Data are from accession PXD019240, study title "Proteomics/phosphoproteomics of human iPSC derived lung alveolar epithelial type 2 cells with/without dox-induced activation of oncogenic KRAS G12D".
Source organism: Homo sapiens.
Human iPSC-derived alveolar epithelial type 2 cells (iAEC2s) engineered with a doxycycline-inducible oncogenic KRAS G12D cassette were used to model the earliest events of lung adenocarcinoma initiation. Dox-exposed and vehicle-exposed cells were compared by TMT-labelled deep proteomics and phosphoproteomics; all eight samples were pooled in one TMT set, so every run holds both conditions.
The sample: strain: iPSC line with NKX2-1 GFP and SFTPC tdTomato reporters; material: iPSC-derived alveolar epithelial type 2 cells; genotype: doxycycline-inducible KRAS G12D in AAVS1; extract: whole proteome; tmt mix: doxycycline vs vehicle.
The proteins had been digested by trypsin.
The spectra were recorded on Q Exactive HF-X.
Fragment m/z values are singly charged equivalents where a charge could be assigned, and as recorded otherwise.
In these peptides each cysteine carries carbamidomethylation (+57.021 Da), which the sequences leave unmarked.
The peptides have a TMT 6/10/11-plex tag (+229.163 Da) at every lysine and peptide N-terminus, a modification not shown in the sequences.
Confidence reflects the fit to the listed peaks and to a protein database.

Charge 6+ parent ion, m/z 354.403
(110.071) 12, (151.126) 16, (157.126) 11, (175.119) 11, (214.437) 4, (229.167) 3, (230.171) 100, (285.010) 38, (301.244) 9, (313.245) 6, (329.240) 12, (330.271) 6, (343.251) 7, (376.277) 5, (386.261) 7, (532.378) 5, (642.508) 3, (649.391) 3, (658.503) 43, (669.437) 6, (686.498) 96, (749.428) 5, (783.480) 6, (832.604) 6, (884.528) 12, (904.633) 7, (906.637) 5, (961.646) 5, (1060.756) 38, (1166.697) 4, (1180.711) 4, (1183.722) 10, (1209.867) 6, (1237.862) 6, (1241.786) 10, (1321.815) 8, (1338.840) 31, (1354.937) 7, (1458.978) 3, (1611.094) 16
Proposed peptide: VKPPKTNHKR, almost certain, 99%
Explained intensity: 63%
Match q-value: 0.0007
Protein: Zinc finger protein 512 (ZNF512, Q96ME7)
Organism: Homo sapiens
What each peak is:
(110.071) 12 = immonium H, (151.126) 16 = unassigned, (157.126) 11 = unassigned, (175.119) 11 = y1, (214.437) 4 = unassigned, (229.167) 3 = unassigned, (230.171) 100 = intact tag, (285.010) 38 = unassigned, (301.244) 9 = a1, (313.245) 6 = unassigned, (329.240) 12 = b1, (330.271) 6 = unassigned, (343.251) 7 = unassigned, (376.277) 5 = unassigned, (386.261) 7 = unassigned, (532.378) 5 = y2, (642.508) 3 = unassigned, (649.391) 3 = unassigned, (658.503) 43 = a2, (669.437) 6 = y3, (686.498) 96 = b2, (749.428) 5 = unassigned, (783.480) 6 = y4, (832.604) 6 = unassigned, (884.528) 12 = y5, (904.633) 7 = unassigned, (906.637) 5 = unassigned, (961.646) 5 = unassigned, (1060.756) 38 = unassigned, (1166.697) 4 = unassigned, (1180.711) 4 = unassigned, (1183.722) 10 = unassigned, (1209.867) 6 = a5, (1237.862) 6 = b5, (1241.786) 10 = y6, (1321.815) 8 = y7-NH3, (1338.840) 31 = y7, (1354.937) 7 = unassigned, (1458.978) 3 = unassigned, (1611.094) 16 = unassigned